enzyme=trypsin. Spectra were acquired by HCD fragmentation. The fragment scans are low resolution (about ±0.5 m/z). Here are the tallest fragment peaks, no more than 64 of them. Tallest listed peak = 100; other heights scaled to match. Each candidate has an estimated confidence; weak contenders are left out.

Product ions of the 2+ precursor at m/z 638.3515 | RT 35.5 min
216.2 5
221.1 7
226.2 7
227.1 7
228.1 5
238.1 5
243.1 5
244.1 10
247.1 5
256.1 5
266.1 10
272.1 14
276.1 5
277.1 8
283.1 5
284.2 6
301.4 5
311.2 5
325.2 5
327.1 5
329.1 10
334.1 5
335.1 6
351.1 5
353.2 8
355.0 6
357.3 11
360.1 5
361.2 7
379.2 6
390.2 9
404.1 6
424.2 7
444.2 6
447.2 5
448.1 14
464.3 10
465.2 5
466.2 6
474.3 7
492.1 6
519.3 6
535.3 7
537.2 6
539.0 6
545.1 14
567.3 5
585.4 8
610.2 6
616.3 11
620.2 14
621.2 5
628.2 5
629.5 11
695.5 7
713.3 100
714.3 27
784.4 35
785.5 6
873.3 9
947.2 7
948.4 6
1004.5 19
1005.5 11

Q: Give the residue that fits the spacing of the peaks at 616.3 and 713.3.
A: A difference of 97.0 is observed; it matches proline (P), residue mass 97.1.

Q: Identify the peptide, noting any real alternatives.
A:
- TGLGYAPPASLTK: secure, 99%

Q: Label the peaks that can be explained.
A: 713.3 is y7; 784.4 is y8; 714.3 is y7 isotope; 1004.5 is y10; 545.1 is b6-H2O; 272.1 is b3; 448.1 is y4; 616.3 is y6; 629.5 is parent-H2O(2+); 1005.5 is y10 isotope; 357.3 is y7(2+); 244.1 is a3; 464.3 is a5; 329.1 is b4; 361.2 is y3; 519.3 is y5; 492.1 is b5; 785.5 is y8 isotope; 311.2 is b4-H2O

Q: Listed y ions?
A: y3, y4, y5, y6, y7, y8 and y10.